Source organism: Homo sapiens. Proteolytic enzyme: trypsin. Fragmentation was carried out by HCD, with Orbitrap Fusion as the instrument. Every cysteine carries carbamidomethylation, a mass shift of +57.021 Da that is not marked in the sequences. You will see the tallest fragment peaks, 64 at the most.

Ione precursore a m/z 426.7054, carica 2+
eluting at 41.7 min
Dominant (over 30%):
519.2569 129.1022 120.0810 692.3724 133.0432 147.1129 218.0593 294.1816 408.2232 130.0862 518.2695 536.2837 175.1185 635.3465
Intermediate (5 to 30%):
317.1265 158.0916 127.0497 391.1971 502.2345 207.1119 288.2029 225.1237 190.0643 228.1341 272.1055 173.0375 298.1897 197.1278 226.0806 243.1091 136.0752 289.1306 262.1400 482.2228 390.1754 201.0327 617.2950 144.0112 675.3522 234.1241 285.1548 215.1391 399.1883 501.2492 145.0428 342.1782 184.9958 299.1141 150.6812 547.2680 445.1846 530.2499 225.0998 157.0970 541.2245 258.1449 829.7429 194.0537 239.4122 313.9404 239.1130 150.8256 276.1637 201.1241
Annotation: y1 +K (147.1129) | y2 +F (294.1816) | y3 +N (408.2232) | y4 +Q (536.2837) | y5 +V (635.3465) | y6 +G (692.3724) | b2 +CG (218.0593) | b3 +V (317.1265) | b4 +Q (445.1846) | y1-H2O (129.1022) | y1-NH3 (130.0862) | y3-NH3 (391.1971) | y4-H2O (518.2695) | y4-NH3 (519.2569) | y6-NH3 (675.3522) | b3-H2O (299.1141) | b5-H2O (541.2245) | a1 (133.0432) | a2 (190.0643) | a3 (289.1306) | int. GV (157.0970) | int. VQ (228.1341) | int. QN (243.1091) | int. GVQ (285.1548) | int. VQN (342.1782) | int. QNF (390.1754) | immonium F (120.0810)
Interpretation: CGVQNFK
Confidence: 0.99
Modifications: only the fixed ones | Error: +0.3 ppm | Matched intensity: 66% | Bond coverage: 6 of 6 | Organism: Homo sapiens | Stretches of unproven order: none